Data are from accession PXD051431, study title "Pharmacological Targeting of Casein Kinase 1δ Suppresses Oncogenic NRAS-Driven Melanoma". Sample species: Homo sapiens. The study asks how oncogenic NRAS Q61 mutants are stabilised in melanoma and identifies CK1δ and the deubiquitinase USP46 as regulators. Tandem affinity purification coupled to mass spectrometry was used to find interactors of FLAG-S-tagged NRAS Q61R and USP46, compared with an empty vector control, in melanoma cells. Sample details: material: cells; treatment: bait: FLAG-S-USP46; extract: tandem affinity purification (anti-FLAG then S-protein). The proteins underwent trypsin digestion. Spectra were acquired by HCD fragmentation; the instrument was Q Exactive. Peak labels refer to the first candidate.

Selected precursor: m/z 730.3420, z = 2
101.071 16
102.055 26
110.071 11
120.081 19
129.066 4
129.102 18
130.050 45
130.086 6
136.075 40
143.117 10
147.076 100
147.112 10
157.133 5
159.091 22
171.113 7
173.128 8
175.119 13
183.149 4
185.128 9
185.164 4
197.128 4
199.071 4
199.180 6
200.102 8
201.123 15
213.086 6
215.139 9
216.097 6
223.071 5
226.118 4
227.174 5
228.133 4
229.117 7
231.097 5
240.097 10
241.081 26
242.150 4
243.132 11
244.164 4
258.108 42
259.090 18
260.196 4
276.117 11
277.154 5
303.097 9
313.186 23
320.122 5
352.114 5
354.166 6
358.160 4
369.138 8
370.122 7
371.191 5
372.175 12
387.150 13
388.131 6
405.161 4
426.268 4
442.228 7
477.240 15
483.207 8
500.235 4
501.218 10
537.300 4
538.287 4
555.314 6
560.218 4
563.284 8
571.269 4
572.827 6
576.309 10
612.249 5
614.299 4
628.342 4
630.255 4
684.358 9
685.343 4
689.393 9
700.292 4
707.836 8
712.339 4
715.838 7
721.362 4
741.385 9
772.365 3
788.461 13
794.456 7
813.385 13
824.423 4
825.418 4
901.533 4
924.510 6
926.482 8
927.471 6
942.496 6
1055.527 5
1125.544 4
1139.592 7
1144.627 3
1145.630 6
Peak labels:
147.08 y1 +Q
276.12 y2 +E
405.16 y3 +E
185.13 b2 +IA
313.19 b3 +Q
426.27 b4 +L
555.31 b5 +E
684.36 b6 +E
813.39 b7 +E
926.48 b8 +L
1055.53 b9 +E
129.07 y1-H2O
130.05 y1-NH3
258.11 y2-H2O
259.09 y2-NH3
387.15 y3-H2O
388.13 y3-NH3
630.26 y5-NH3
537.30 b5-H2O
538.29 b5-NH3
157.13 a2
354.17 LEE-H2O internal
371.19 QLE internal
372.18 LEE internal
442.23 AQLE internal
500.24 QLEE internal
501.22 LEEE internal
101.07 imm Q
102.06 imm E
Best candidate: IAQLEEELEEEQ
Est. probability: 0.99
Modified residues: none; Formula: C61H98N14O27; Share of listed intensity explained: 44%; Bond coverage: 10 of 11; Observed mass: 1458.669 Da; Cleavage: one end was not made by the enzyme; Order taken from the database: I1-A2